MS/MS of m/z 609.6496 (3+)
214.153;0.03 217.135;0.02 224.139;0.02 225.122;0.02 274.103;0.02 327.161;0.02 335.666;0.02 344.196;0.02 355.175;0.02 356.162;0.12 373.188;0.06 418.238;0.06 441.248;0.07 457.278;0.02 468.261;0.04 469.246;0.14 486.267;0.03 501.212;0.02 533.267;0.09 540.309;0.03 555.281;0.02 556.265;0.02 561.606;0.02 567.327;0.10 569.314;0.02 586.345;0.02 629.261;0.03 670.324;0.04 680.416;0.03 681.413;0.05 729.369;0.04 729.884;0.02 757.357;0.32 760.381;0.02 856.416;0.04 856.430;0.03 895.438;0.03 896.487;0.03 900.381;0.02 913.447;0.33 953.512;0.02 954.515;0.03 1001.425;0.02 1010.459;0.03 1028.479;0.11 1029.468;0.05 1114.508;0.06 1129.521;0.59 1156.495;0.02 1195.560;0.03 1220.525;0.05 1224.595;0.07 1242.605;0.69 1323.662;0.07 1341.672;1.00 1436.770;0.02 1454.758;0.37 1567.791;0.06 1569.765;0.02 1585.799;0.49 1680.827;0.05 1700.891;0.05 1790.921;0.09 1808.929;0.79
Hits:
  QLMIVITDGVSHDRDK - confident, 99%
Modified residues: none; Calculated mass: 1825.9356 Da; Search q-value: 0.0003; Protein: Collagen alpha-5(VI) chain (Col6a5, A6H584); Position in protein: 950-965; Measured neutral mass: 1825.927 Da; Order not fixed by the main ion series: Q1-L2, R14-D15
Annotation: y12+ = 1341.672; y11+ = 1242.605; y10+ = 1129.521; y14+ = 1585.799; y13+ = 1454.758; y8+ = 913.447; y6+ = 757.357; b4-NH3+ = 469.246; b3-NH3+ = 356.162; y9+ = 1028.479; b5-H2O+ = 567.327; y4+ = 533.267; y12-H2O+ = 1323.662; y11-H2O+ = 1224.595; b3+ = 373.188; y3+ = 418.238; y14-H2O+ = 1567.791; b15+ = 1680.827; b4-H2O+ = 468.261; y5+ = 670.324; b6-H2O+ = 680.416; y7+ = 856.430; a2+ = 214.153; b8-H2O+ = 896.487; y9-H2O+ = 1010.459; y8-H2O+ = 895.438; internal TDG = 274.103; b2-H2O+ = 224.139; b9-H2O+ = 953.512; y5++ = 335.666; b2-NH3+ = 225.122; b3-H2O+ = 355.175

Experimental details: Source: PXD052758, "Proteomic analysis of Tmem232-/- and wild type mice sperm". Sampled organism(s): Mus musculus. Sample details: material: sperm from caudal epididymis; time: 8 weeks old; multiplexed genotypes: Tmem232 knockout and wild type. Digestion protease: trypsin. Measured on timsTOF Pro. The software merged each recognised isotope cluster into one peak at charge 1.